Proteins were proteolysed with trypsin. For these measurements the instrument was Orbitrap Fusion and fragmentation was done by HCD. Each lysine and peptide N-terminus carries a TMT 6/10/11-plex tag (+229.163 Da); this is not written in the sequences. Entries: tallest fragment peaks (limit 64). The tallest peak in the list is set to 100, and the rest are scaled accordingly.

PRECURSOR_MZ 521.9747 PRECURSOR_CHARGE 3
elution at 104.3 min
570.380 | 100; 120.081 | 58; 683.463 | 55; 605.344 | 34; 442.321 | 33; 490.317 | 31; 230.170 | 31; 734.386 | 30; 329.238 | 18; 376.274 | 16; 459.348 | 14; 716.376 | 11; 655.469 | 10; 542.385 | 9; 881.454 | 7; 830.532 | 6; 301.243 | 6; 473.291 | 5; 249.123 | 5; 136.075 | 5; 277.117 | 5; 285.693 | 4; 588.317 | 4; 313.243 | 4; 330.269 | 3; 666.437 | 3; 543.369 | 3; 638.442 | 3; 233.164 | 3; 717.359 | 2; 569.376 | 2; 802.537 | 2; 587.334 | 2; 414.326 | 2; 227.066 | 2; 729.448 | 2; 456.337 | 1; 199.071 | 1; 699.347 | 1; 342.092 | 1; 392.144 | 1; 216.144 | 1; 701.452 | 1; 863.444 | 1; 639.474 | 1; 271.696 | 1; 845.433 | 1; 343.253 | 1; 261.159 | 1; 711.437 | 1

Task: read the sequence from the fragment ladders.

Precursor (3+) at m/z 521.9747: neutral mass 1562.902 Da.

y ladder, starting at 19.018 for water plus a proton, read from the C-terminus:
y1 376.274: +357.256 = K(+229.16)
y2 490.317: +114.043 = N
y3 605.344: +115.027 = D
y4 734.386: +129.042 = E
y5 881.454: +147.068 = F
Beyond the last y ion, up to the whole peptide (MH+): 682.46 = a gap of unknown composition

The b ions, taken from the N-terminus, build up from a proton (1.007):
b1 329.238: +328.231 = V with the terminal +229.16
b2 442.321: +113.083 = L/I
b3 570.380: +128.059 = Q
b4 683.463: +113.083 = L/I
b5 830.532: +147.069 = F

Record: peptide VLQLFEDNK, matched; mass 1562.907 Da, calculated. The mass differences alone cannot distinguish L from I.

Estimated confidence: 99%
Interpreted peaks: y1 376.274, y2 490.317, y3 605.344, y4 734.386, y5 881.454, b1 329.238, b2 442.321, b3 570.380, b4 683.463, b5 830.532, y2-NH3 473.291, y3-H2O 587.334, y3-NH3 588.317, y4-H2O 716.376, y4-NH3 717.359, y5-H2O 863.444, b4-NH3 666.437, a1 301.243, a2 414.326, a3 542.385, a4 655.469, a5 802.537, int LF-CO 233.164, int FE-CO 249.123, int LF 261.159, int FE 277.117, int FED 392.144, Imm-F 120.081, whole tag 230.170